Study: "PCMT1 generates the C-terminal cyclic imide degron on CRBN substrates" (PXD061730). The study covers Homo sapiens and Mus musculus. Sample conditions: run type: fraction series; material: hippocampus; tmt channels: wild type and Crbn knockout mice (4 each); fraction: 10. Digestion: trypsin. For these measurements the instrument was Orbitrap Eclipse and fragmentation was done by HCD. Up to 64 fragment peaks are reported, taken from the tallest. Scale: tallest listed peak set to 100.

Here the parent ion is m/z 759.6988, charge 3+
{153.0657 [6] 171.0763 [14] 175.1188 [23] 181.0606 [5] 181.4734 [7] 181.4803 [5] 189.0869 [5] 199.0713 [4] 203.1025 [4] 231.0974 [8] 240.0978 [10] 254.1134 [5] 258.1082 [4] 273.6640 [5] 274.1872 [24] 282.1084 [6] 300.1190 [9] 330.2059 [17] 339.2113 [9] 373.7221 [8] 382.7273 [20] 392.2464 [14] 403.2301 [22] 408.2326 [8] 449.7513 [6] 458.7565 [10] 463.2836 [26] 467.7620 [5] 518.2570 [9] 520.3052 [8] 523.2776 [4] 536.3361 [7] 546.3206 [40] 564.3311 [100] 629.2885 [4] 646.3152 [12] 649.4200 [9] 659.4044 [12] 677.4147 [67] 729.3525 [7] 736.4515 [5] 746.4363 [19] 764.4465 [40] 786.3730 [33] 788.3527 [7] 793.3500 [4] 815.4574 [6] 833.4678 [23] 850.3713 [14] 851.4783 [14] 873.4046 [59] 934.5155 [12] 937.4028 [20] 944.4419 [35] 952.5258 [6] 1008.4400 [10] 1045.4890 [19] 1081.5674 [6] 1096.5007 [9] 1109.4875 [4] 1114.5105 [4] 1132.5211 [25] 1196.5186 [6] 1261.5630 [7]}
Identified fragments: 175.1188 y1; 274.1872 y2; 403.2301 y3; 518.2570 y4; 646.3152 y5; 793.3500 y6; 850.3713 y7; 937.4028 y8; 1008.4400 y9; 1109.4875 y10; 1196.5186 y11; 392.2464 b1; 463.2836 b2; 564.3311 b3; 677.4147 b4; 764.4465 b5; 851.4783 b6; 952.5258 b7; 1081.5674 b8; 629.2885 y5-NH3; 729.3525 y6-CH4SO; 786.3730 y7-CH4SO; 873.4046 y8-CH4SO; 944.4419 y9-CH4SO; 1045.4890 y10-CH4SO; 1132.5211 y11-CH4SO; 1261.5630 y12-CH4SO; 546.3206 b3-H2O; 659.4044 b4-H2O; 746.4363 b5-H2O; 833.4678 b6-H2O; 934.5155 b7-H2O; 536.3361 a3; 649.4200 a4; 736.4515 a5; 171.0763 int ST-H2O; 189.0869 int ST; 203.1025 int TE-CO; 231.0974 int TE
Proposed peptide: (+304.21)-SATLSSTESTASGM(+15.99)QDEVR
Confidence: 0.99
Chemical formula: C84[13C]7H154N24[15N]2O39S | Precursor mass error: -0.7 ppm | Explained intensity: 80% | Neutral mass: 2276.075 Da | Order not fixed by the main ion series: none